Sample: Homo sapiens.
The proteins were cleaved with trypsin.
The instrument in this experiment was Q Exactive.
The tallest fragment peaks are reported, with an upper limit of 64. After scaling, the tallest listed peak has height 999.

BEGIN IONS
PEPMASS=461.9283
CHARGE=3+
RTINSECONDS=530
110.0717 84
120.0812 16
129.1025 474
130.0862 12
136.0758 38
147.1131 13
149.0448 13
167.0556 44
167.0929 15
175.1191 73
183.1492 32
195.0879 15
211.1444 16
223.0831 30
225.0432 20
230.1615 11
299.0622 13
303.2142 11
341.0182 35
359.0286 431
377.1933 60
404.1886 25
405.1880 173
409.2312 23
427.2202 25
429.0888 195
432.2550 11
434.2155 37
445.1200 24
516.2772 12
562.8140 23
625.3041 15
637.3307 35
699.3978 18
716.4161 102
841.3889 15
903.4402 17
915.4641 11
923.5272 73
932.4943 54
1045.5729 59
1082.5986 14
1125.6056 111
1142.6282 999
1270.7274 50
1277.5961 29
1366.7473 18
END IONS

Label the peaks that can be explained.
y1 (175.1191), int. PL-CO (183.1492), int. PL (211.1444), y3++ (230.1615), int. PLTD (427.2202), y9-H2O++ (562.8140), y5 (716.4161), y7-NH3 (915.4641), y7 (932.4943), y8 (1045.5729), y9-NH3 (1125.6056), y9 (1142.6282), y10 (1270.7274)

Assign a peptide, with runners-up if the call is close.
[Acetyl]-AKPLTDQEKRR
Chance of being right: 99%